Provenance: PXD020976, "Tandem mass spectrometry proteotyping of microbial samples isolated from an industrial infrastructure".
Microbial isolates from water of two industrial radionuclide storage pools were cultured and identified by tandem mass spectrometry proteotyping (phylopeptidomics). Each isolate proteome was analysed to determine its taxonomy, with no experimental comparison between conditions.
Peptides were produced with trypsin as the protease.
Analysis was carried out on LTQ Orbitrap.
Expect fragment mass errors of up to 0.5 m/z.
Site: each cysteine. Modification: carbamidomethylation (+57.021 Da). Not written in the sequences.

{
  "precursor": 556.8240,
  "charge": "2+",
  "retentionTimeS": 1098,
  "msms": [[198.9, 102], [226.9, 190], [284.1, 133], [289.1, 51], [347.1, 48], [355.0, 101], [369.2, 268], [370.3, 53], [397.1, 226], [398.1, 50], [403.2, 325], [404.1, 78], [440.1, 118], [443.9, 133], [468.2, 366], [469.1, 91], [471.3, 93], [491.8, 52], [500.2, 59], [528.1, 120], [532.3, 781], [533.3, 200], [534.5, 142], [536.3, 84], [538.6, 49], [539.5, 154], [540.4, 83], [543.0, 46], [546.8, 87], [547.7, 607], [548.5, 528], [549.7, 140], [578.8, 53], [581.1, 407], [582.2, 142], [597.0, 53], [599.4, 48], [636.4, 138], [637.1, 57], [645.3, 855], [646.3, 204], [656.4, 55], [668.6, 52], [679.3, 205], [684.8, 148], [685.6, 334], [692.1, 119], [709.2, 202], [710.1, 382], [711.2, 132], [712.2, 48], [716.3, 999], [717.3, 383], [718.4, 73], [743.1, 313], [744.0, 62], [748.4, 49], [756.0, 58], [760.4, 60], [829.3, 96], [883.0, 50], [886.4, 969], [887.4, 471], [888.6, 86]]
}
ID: LIGLALENNR, 0.99
Modifications: none; Monoisotopic mass: 1111.6350 Da; Residues whose order the peaks leave open: N9-R10
Interpreted peaks:
mz,ion
198.9,a2
226.9,b2
284.1,b3
289.1,y2
369.2,a4
397.1,b4
398.1,b4 isotope
403.2,y3
404.1,y3 isotope
443.9,y8^2+
468.2,b5
469.1,b5 isotope
500.2,y9^2+
532.3,y4
533.3,y4 isotope
547.7,prec-H2O^2+
581.1,b6
582.2,b6 isotope
645.3,y5
646.3,y5 isotope
710.1,b7
711.2,b7 isotope
716.3,y6
717.3,y6 isotope
829.3,y7
886.4,y8
887.4,y8 isotope